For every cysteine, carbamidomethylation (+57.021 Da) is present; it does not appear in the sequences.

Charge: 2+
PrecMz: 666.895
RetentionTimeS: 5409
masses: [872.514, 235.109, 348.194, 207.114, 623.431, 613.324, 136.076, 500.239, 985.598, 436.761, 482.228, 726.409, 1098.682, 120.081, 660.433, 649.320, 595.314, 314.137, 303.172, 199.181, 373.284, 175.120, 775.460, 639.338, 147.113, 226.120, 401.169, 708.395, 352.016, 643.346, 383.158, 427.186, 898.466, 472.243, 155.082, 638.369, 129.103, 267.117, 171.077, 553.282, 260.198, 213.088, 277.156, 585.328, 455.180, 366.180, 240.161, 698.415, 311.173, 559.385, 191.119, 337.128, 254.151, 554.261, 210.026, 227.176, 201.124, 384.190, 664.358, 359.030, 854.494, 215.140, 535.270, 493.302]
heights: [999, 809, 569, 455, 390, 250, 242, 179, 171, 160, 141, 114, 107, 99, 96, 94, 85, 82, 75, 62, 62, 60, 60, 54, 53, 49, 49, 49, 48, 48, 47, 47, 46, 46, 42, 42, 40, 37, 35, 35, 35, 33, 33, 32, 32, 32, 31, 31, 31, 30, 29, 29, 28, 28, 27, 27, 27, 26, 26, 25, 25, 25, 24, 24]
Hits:
1) AYLLPN(deam)TSVIIK - 99%
Mods: deamidation on N6
Elemental formula: C63H105N13O18
Theoretical neutral mass: 1331.7701 Da
Bond coverage: 9 of 11
Observed mass: 1331.775 Da
Order taken from the database: A1-Y2, S8-V9
Peak identities: 129.103: y1-H2O, 136.076: imm Y, 147.113: y1, 199.181: int LL-CO, 207.114: a2, 213.088: int PN(deam), 227.176: int LL, 235.109: b2, 260.198: y2, 277.156: int YL, 314.137: int PN(deam)T, 348.194: b3, 373.284: y3, 401.169: int PN(deam)TS, 436.761: y8^2, 493.302: y9^2, 500.239: int PN(deam)TSV, 559.385: y5, 613.324: int PN(deam)TSVI, 660.433: y6, 775.460: y7, 872.514: y8, 985.598: y9, 1098.682: y10

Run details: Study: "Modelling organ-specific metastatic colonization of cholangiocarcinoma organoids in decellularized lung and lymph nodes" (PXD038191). Origin (species): Homo sapiens. Experimental condition: material: decellularized lung tissue. The digesting enzyme was trypsin. The measurements used Orbitrap Fusion Lumos as the mass spectrometer and HCD for fragmentation.